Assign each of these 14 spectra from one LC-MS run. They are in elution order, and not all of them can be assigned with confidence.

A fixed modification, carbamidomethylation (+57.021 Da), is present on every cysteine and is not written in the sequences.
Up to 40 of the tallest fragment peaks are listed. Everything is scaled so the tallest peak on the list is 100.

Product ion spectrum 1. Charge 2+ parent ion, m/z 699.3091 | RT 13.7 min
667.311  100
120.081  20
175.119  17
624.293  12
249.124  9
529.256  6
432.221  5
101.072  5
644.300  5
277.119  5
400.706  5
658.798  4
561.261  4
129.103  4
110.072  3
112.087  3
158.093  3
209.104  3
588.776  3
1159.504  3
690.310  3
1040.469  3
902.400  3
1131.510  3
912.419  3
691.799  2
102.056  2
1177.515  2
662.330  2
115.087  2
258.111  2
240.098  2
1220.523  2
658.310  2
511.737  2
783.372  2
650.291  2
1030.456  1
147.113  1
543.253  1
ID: FEQERM(ox)EQER (0.99)
Assigned peaks:
175.119,y1
432.221,y3
561.261,y4
277.119,b2
158.093,y1-17
543.253,y4-18
644.300,y5-64
902.400,b7-64
1030.456,b8-64
1159.504,b9-64
249.124,a2
667.311,p-64^2
101.072,Q immonium
102.056,E immonium
112.087,R-17 immonium
120.081,F immonium

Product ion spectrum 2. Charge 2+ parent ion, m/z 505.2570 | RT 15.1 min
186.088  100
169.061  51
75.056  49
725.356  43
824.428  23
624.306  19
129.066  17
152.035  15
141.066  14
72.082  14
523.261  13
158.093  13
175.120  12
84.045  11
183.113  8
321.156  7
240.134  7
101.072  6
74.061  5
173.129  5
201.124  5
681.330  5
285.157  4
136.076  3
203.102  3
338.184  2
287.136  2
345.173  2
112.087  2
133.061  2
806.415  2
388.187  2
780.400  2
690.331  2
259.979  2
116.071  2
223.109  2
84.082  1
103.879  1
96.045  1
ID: GQVTTGQYR (0.99)
Assigned peaks:
175.120,y1
338.184,y2
523.261,y4
624.306,y5
725.356,y6
824.428,y7
186.088,b2
285.157,b3
321.156,y2-17
806.415,y7-18
169.061,b2-17
158.093,a2
173.129,internal VT-28
183.113,internal VT-18
201.124,internal VT
203.102,internal TT
287.136,internal TGQ
72.082,V immonium
74.061,T immonium
84.045,Q-17 immonium
101.072,Q immonium
112.087,R-17 immonium
136.076,Y immonium

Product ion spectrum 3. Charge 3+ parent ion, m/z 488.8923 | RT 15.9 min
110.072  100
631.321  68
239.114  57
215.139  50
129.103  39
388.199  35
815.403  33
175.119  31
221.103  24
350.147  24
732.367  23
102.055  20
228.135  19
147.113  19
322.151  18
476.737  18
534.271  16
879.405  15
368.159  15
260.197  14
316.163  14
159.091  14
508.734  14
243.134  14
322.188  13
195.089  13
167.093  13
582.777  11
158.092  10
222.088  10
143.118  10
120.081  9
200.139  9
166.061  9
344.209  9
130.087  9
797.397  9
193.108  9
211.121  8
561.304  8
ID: TTHHFM(ox)YPESAK (0.60)
Assigned peaks:
147.113,y1
239.114,b4^2
129.103,y1-18
130.087,y1-17
200.139,y2-18
322.151,b3-18
102.055,E immonium
110.072,H immonium
120.081,F immonium

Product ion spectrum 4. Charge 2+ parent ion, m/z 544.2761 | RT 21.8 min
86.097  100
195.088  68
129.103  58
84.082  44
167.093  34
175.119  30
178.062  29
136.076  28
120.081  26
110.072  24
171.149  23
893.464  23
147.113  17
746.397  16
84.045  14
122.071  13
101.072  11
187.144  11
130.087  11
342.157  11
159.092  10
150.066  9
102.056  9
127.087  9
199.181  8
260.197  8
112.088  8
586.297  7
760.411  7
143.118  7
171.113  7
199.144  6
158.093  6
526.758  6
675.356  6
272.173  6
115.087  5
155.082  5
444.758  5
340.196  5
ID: GHFASVWQR (0.99)
Assigned peaks:
175.119,y1
675.356,y5
746.397,y6
893.464,y7
195.088,b2
342.157,b3
158.093,y1-17
167.093,a2
84.045,Q-17 immonium
101.072,Q immonium
110.072,H immonium
112.088,R-17 immonium
120.081,F immonium
159.092,W immonium

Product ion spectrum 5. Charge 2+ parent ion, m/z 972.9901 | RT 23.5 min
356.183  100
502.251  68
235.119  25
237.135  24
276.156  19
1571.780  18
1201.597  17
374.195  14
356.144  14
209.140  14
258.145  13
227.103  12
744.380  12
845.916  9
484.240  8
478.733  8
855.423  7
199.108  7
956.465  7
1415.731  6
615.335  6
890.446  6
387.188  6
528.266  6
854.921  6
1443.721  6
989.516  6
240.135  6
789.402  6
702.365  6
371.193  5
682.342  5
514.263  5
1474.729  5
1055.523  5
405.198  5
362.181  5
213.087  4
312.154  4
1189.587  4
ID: HVHPTTAPDVTSSLPEEK (0.99)
Assigned peaks:
276.156,y2
405.198,y3
502.251,y4
615.335,y5
702.365,y6
789.402,y7
890.446,y8
989.516,y9
1201.597,y11
1474.729,y14
1571.780,y15
854.921,y16^2
237.135,b2
374.195,b3
744.380,b7
956.465,b9
478.733,b9^2
1055.523,b10
528.266,b10^2
1443.721,b14
258.145,y2-18
387.188,y3-18
484.240,y4-18
845.916,y16-18^2
356.183,b3-18
209.140,a2
1415.731,a14
199.108,internal PT
213.087,internal PD
227.103,internal PE
235.119,internal HP
312.154,internal PDV
356.144,internal PEE
371.193,internal PTTA
855.423,y16^2 M+1

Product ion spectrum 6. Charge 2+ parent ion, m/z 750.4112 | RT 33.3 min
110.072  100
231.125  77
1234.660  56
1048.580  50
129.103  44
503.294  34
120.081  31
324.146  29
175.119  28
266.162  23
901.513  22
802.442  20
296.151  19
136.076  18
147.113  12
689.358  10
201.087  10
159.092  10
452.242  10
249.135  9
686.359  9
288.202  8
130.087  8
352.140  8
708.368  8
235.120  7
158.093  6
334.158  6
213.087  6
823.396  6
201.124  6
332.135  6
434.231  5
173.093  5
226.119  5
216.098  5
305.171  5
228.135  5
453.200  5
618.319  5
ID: KHWFVLADQSLR (0.99)
Assigned peaks:
175.119,y1
288.202,y2
503.294,y4
618.319,y5
689.358,y6
802.442,y7
901.513,y8
1048.580,y9
1234.660,y10
686.359,y11^2
266.162,b2
452.242,b3
158.093,y1-17
249.135,b2-17
434.231,b3-18
201.124,internal SL
216.098,internal QS
296.151,internal HW-28
324.146,internal HW
334.158,internal WF
110.072,H immonium
120.081,F immonium
159.092,W immonium

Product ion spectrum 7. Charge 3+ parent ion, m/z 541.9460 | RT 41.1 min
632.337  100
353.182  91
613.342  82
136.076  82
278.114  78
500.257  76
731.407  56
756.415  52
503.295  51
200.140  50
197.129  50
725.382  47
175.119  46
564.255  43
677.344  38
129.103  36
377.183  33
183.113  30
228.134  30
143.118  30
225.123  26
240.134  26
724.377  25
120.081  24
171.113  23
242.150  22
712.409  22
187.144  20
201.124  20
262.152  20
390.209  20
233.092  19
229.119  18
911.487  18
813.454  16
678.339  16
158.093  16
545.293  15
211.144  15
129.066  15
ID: YNVLGAETVLNQM(ox)R (0.90)
Assigned peaks:
175.119,y1
564.255,y4
677.344,y5
278.114,b2
377.183,b3
158.093,y1-17
500.257,y4-64
613.342,y5-64
712.409,y6-64
813.454,y7-64
242.150,internal LGA
136.076,Y immonium

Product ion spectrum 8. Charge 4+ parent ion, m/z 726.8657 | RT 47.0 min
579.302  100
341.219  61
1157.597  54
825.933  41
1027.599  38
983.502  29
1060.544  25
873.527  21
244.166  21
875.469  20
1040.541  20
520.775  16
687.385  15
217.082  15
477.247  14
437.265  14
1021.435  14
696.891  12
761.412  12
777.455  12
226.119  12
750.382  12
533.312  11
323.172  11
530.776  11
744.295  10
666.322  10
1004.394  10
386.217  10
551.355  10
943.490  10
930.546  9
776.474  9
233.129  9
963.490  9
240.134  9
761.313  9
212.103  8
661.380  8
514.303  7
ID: GPQSNYGGPYPAAPTFGSQPGPPQPLPPK (0.90)
Assigned peaks:
244.166,y2
341.219,y3
551.355,y5
776.474,y7
873.527,y8
437.265,y8^2
930.546,y9
1027.599,y10
514.303,y10^2
761.313,b8
1021.435,b10
744.295,b8-17
212.103,internal GGP
240.134,internal PAA
323.172,internal PPQ
477.247,internal PGPPQ
533.312,internal PPQPL

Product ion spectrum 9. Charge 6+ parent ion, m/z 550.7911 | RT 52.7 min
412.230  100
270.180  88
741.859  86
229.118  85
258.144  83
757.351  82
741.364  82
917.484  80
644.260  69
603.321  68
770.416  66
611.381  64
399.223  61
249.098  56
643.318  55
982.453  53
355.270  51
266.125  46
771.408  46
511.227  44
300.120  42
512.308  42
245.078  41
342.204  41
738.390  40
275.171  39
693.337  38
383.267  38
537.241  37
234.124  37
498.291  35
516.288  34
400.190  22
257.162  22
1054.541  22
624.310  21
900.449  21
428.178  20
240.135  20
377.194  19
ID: LVGILDILDEENRLPQPSDQHFTSAVHQK (0.90)
Assigned peaks:
275.171,y2
412.230,y3
770.416,y7
917.484,y8
1054.541,y9
741.364,y13^2
270.180,b3
383.267,b4
611.381,b6
257.162,y2-18
258.144,y2-17
377.194,y7-17^2
900.449,y8-17
355.270,a4
300.120,internal PSD
342.204,internal ILD
399.223,internal GILD
428.178,internal QPSD
741.859,y13^2 M+1

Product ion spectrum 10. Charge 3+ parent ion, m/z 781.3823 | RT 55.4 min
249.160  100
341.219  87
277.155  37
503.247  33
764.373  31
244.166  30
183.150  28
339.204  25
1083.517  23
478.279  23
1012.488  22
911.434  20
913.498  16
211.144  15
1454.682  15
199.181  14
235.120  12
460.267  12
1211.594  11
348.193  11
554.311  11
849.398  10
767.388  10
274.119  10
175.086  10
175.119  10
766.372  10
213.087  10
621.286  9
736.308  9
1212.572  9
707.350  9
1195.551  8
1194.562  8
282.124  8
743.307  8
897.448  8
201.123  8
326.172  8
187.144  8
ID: (ac)-LYLEDYLEMIEQLPM(ox)DLR (0.25); else (ac)-LYLEDYLEM(ox)IEQLPMDLR (0.20)
Assigned peaks (best match):
175.119,y1
1012.488,y16^2
1212.572,b9
1454.682,b11
1194.562,b9-18

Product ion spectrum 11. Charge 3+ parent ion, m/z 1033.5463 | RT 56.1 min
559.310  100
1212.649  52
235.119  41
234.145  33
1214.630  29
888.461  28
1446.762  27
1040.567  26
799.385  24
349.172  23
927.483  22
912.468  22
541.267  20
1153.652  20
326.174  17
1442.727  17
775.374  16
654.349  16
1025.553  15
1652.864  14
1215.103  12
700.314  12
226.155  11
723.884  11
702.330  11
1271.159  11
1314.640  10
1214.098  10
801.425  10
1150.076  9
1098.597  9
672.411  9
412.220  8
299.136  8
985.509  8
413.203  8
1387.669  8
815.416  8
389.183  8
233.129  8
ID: KPPMTCLVLICEPIPHPSNIEIPLDSK (0.90)
Assigned peaks:
234.145,y2
349.172,y3
559.310,y5
1212.649,y11
1446.762,y13
723.884,y13^2
226.155,b2
927.483,b8
1040.567,b9
1153.652,b10
1442.727,b12
1652.864,b14
235.119,internal PH
299.136,internal PSN
326.174,internal PLD
412.220,internal PSNI
413.203,internal PLDS
541.267,internal PSNIE
654.349,internal PSNIEI
700.314,internal PPMTCL
702.330,internal PMTCLV

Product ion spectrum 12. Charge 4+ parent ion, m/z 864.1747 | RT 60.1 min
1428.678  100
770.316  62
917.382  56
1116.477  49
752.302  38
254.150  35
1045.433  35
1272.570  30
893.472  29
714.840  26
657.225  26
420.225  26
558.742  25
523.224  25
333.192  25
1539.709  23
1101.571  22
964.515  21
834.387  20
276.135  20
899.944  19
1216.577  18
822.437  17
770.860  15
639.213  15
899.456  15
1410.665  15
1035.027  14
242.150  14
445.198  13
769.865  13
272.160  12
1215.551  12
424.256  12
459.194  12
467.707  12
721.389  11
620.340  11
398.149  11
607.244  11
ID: MEHDGSLFQAVGIGTLLQQPDDHAATTSLSWK (0.99)
Assigned peaks:
333.192,y2
420.225,y3
620.340,y5
721.389,y6
822.437,y7
893.472,y8
964.515,y9
1101.571,y10
1428.678,y13
714.840,y13^2
1035.027,y19^2
398.149,b3
657.225,b6
770.316,b7
917.382,b8
459.194,b8^2
1045.433,b9
523.224,b9^2
1116.477,b10
558.742,b10^2
1215.551,b11
1272.570,b12
1410.665,y13-18
1539.709,y14-17
769.865,y14-18^2
834.387,y15-17^2
639.213,b6-18
752.302,b7-18
242.150,internal LQ
254.150,internal IGT-18
272.160,internal IGT
276.135,internal FQ
607.244,internal PDDHAA

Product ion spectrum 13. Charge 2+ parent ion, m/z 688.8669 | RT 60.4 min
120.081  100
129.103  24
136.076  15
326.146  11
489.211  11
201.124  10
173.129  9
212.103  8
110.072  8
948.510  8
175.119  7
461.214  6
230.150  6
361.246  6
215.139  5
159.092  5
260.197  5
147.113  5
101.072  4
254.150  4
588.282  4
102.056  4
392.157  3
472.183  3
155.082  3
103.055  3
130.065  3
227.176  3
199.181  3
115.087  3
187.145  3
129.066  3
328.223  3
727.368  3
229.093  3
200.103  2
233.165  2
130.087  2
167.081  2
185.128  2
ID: (pyro)-QGLFPNNYVTKI (0.90)
Assigned peaks:
260.197,y2
361.246,y3
948.510,y8
254.150,a3
173.129,internal VT-28
201.124,internal VT
212.103,internal PN
229.093,internal NN
230.150,internal TK
326.146,internal PNN
392.157,internal NNY
489.211,internal PNNY
588.282,internal PNNYV
101.072,Q immonium
120.081,F immonium
136.076,Y immonium

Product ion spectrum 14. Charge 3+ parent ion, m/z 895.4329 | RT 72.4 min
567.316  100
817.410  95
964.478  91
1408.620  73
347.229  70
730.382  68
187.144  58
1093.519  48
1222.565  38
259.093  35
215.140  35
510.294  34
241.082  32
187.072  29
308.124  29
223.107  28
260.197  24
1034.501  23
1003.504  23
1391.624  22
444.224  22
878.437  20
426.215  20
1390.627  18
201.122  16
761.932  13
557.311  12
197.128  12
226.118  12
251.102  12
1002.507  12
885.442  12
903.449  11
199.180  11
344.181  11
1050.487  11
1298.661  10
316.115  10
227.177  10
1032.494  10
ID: IGWSLTTSGM(ox)LLGEEEFSYGYSLK (0.99)
Assigned peaks:
260.197,y2
347.229,y3
510.294,y4
567.316,y5
730.382,y6
817.410,y7
964.478,y8
1093.519,y9
1222.565,y10
1408.620,y12
444.224,b4
557.311,b5
903.449,b9
1050.487,b10
1390.627,y12-18
426.215,b4-18
885.442,b9-18
1032.494,b10-18
187.072,internal GE
187.144,internal LT-28
197.128,internal LT-18
199.180,internal LL-28
201.122,internal SL
215.140,internal LT
223.107,internal SY-28
227.177,internal LL
241.082,internal EE-18
251.102,internal SY
259.093,internal EE
308.124,internal SYG
316.115,internal GEE
1391.624,y12-18 M+1

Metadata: The sample was prepared from Homo sapiens. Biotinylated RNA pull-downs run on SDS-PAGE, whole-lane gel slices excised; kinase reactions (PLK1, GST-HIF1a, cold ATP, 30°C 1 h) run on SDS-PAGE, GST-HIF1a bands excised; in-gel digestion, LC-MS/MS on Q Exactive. Sample details: material: in vitro kinase reaction (recombinant GST-HIF1a); treatment: kinase: PLK1 T210D (active). Digest: trypsin. MS2 spectra: HCD, acquired on Q Exactive.